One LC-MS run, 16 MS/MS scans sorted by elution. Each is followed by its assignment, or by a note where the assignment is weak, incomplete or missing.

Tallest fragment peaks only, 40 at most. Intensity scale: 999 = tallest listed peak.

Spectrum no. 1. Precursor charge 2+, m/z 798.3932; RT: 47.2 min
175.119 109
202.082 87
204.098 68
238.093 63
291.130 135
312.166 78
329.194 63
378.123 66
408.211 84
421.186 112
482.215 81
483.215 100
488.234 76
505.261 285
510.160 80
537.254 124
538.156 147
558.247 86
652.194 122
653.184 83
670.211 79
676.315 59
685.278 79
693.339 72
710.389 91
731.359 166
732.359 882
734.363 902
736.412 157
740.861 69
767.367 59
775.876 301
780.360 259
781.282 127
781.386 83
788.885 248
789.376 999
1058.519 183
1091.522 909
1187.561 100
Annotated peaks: y1 at 175.119 | y3-NH3 at 312.166 | y3 at 329.194 | b3 at 408.211 | b4 at 537.254 | y15-NH3++ at 732.359 | y15++ at 740.861 | precursor-H2O++ at 788.885 | precursor-NH3++ at 789.376 | y12 at 1058.519 | y13 at 1187.561
Possible peptides:
1. NHREPGSTGAGTTPGR via the M+1 peak - good

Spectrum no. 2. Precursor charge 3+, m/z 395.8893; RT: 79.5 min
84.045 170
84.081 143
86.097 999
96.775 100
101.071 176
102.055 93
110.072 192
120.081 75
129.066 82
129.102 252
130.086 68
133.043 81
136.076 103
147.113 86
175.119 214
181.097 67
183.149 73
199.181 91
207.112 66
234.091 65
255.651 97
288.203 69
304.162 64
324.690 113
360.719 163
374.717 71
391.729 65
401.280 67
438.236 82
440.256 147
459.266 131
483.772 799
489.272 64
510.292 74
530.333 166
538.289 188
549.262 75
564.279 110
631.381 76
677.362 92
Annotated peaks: Imm-Q-NH3 at 84.045 | Imm-K-NH3 at 84.081 | Imm-L/I at 86.097 | Imm-Q at 101.071 | Imm-H at 110.072 | Imm-F at 120.081 | y1-H2O at 129.102 | y1-NH3 at 130.086 | Imm-Y at 136.076 | y1 at 147.113 | y5++ at 324.690 | b6++ at 374.717 | y3 at 438.236 | a4 at 510.292 | b4 at 538.289
Possible peptides:
1. RFPHPIYQK - speculative

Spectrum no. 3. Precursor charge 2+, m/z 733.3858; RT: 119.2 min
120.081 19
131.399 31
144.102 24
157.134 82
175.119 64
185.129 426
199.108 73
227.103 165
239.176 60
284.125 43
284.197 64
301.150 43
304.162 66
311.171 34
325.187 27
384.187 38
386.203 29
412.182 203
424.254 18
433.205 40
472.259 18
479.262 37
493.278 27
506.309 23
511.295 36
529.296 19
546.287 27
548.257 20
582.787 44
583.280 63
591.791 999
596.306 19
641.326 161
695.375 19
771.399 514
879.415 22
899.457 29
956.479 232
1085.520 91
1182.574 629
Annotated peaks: none made
Possible peptides: no reliable match

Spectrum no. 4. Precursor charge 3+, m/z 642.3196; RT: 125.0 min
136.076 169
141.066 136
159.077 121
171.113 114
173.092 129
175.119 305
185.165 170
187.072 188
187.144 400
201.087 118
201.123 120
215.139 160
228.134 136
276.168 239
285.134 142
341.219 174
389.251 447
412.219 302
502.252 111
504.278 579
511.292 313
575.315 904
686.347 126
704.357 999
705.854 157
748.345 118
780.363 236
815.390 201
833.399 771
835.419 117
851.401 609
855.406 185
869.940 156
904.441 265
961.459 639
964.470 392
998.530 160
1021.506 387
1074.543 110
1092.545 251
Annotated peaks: y1 at 175.119 | y2 at 276.168 | y7-H2O at 815.390 | y7 at 833.399 | b8 at 851.401 | y8 at 961.459 | b9 at 964.470 | y9 at 1074.543 | b10 at 1092.545
Possible peptides:
1. FSM[Oxidation]GLIADIQSP[Oxidation]DLETR - speculative

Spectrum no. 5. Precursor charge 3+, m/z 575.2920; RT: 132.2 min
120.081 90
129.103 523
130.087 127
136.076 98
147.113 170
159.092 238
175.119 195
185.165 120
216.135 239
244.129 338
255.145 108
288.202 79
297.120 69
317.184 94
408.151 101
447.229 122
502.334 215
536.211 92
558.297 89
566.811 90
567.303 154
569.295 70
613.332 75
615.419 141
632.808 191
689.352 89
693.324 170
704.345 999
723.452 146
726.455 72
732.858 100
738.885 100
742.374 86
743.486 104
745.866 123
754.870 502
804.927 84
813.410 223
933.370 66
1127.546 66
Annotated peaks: none made
Possible peptides: none found

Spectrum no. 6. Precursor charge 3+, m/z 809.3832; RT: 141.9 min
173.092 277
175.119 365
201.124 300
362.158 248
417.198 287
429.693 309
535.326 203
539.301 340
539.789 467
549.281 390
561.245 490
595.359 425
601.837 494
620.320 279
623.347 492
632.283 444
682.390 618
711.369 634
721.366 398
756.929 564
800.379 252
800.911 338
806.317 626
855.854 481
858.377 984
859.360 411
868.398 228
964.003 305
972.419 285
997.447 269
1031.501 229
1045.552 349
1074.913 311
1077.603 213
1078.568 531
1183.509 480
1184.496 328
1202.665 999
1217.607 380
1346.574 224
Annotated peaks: y1 at 175.119 | y4 at 549.281 | y5 at 620.320 | y6 at 721.366 | y7 at 868.398 | y8 at 997.447 | y10 at 1183.509 | y11 at 1346.574
Possible peptides:
1. RPDVISP[Oxidation]GGNAYGEEM[Oxidation]TATC[Carbamidomethyl]LR - speculative

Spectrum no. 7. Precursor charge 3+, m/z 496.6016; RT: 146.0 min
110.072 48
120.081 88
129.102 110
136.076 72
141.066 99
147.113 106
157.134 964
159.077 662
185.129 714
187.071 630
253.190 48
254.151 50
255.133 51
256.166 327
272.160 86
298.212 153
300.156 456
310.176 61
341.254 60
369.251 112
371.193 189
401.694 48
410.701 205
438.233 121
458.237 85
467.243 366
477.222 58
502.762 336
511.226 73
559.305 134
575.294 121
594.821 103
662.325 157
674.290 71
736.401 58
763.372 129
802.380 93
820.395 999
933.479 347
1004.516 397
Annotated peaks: Imm-H at 110.072 | y1-H2O at 129.102 | Imm-Y at 136.076 | y1 at 147.113 | int(AL-CO) at 157.134 | a2 at 159.077 | int(AL) at 185.129 | b2 at 187.071 | int(ALA) at 256.166 | a3 at 272.160 | int(LAI) at 298.212 | b3 at 300.156 | y2 at 310.176 | int(ALAI) at 369.251 | b4 at 371.193 | y8-H2O++ at 401.694 | y8++ at 410.701 | y4 at 438.233 | y9-H2O++ at 458.237 | y9++ at 467.243 | y10++ at 502.762 | y11++ at 559.305 | y5 at 575.294 | y12++ at 594.821 | y6 at 662.325 | y7 at 763.372 | y8-H2O at 802.380 | y8 at 820.395 | y9 at 933.479 | y10 at 1004.516
Possible peptides:
1. DALAIAIGTSHGAYK - firm

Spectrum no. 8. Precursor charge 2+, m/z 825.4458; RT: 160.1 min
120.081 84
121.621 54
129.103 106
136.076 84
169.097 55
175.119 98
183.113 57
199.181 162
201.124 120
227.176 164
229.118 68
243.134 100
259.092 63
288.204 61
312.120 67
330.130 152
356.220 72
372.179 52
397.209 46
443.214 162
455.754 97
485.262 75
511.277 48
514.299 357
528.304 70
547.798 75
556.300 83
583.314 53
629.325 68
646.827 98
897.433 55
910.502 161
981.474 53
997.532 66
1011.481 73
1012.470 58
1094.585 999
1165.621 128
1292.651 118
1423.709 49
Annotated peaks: none made
Possible peptides: not identified

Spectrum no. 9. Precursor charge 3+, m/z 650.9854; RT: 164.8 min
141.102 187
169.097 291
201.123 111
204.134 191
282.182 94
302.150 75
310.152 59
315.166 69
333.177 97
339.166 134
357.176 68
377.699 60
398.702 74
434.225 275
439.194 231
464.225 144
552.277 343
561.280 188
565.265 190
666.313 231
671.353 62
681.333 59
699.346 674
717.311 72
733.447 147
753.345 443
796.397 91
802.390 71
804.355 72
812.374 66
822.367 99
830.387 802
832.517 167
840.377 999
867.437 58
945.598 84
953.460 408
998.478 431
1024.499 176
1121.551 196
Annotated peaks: none made
Possible peptides: no confident match

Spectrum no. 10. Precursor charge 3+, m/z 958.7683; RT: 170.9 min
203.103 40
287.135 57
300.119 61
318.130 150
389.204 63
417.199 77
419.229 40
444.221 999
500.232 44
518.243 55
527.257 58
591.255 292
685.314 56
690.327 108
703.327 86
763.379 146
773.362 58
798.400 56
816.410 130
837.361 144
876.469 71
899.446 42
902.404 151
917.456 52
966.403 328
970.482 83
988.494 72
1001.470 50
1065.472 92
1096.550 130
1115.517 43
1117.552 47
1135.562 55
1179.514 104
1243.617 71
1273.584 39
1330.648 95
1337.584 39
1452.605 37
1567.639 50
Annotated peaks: b2 at 203.103 | int(TGQ) at 287.135 | b3-H2O at 300.119 | b3 at 318.130 | a4 at 389.204 | b4 at 417.199 | y4 at 444.221 | b5-H2O at 500.232 | b5 at 518.243 | y5-CH4SO at 527.257 | y5 at 591.255 | b7-H2O at 685.314 | y6 at 690.327 | b7 at 703.327 | b8-H2O at 798.400 | b8 at 816.410 | b9-H2O at 899.446 | b9 at 917.456 | b10-H2O at 970.482 | b10 at 988.494 | b11-H2O at 1117.552 | b11 at 1135.562 | y12-CH4SO at 1273.584 | y12 at 1337.584 | y13 at 1452.605 | y14 at 1567.639
Possible peptides:
1. TTDVTGQITAFTADDGSSVE[Carbamidomethyl]MVM[Oxidation]PGDR - speculative
2. TTDVTGQITAFTADDGSSVEM[Carbamidomethyl]VM[Oxidation]PGDR - speculative
3. TTDVTGQITAFTADD[Carbamidomethyl]GSSVEMVM[Oxidation]PGDR - speculative
4. TTDVTGQITAFTAD[Carbamidomethyl]DGSSVEMVM[Oxidation]PGDR - speculative
The site of the modification is ambiguous.

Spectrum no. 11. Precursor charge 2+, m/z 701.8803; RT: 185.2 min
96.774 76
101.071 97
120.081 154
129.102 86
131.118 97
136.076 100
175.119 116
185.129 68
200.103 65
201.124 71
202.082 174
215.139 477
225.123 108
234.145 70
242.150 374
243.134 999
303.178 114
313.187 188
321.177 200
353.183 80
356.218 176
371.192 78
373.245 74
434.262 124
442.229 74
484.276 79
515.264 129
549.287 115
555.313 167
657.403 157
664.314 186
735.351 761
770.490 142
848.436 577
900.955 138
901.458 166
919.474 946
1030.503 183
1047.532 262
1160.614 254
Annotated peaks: none made
Possible peptides: unknown

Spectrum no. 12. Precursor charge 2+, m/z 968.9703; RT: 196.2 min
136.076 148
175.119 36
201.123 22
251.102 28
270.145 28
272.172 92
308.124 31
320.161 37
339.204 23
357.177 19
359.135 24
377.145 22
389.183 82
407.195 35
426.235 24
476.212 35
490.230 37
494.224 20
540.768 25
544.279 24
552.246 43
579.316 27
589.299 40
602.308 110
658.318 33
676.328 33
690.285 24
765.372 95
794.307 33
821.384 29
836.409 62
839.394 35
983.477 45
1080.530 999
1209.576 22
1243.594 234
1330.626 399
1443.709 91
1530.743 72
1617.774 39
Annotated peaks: none made
Possible peptides: unknown

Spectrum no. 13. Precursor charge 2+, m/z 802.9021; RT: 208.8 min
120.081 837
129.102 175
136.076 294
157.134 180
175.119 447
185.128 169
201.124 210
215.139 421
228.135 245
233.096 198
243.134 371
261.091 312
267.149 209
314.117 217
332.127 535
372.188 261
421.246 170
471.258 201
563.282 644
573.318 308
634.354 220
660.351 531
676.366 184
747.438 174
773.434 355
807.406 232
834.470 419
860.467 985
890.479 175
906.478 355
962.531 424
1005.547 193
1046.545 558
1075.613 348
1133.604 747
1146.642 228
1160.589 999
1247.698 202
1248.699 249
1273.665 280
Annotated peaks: y1 at 175.119 | y5 at 573.318 | y6 at 660.351 | y7 at 773.434 | y8 at 860.467 | y9 at 1046.545 | y10 at 1160.589 | y11 at 1273.665
Possible peptides:
1. EEALNWSLSGPMLR via the M+2 peak - firm

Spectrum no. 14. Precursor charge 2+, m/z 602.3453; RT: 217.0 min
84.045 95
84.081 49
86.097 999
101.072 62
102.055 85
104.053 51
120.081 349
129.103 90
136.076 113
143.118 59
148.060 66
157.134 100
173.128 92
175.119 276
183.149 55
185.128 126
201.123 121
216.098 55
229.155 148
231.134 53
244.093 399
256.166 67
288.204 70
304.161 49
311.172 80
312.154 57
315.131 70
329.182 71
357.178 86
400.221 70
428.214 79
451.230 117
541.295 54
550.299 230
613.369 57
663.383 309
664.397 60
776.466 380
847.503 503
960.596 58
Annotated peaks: none made
Possible peptides: unidentified

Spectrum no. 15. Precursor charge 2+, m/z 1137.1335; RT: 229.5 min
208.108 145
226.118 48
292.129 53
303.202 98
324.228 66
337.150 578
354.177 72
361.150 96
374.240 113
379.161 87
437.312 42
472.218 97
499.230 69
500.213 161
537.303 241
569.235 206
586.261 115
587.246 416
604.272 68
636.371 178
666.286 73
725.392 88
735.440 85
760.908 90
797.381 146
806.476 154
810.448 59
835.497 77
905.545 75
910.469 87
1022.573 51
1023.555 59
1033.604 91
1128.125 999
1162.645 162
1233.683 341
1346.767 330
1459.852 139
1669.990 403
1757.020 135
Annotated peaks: none made
Possible peptides: no reliable match

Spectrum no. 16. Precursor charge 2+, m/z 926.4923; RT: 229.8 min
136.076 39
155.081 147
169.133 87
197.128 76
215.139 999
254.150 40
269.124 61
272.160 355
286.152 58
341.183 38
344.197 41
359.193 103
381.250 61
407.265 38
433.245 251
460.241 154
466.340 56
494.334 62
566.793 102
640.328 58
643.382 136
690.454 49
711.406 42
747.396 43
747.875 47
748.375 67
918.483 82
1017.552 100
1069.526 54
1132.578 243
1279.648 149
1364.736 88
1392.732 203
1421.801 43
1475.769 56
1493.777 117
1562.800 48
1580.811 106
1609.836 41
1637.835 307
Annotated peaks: int(GP) at 155.081 | y2-H2O at 197.128 | y2 at 215.139 | y3-H2O at 254.150 | b2-NH3 at 269.124 | y3 at 272.160 | b2 at 286.152 | y4-H2O at 341.183 | y4 at 359.193 | y5 at 460.241 | b10++ at 566.793 | b11++ at 640.328 | b13++ at 747.396 | b6 at 748.375 | b8 at 918.483 | b9 at 1017.552 | b10 at 1132.578 | b11 at 1279.648 | a12 at 1364.736 | b12 at 1392.732 | b13-H2O at 1475.769 | b13 at 1493.777 | b14-H2O at 1562.800 | b14 at 1580.811 | a15 at 1609.836 | b15 at 1637.835
Possible peptides:
1. ERPFFAGLVDFITSGPV - firm

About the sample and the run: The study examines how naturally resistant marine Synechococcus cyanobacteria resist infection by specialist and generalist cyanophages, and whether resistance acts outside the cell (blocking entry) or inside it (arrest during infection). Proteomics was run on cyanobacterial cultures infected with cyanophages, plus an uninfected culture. Experimental condition: organism: Synechococcus; treatment: cyanophage infection. Proteolysis was carried out with trypsin. Peptides were fragmented with HCD and the spectra were recorded on Q Exactive.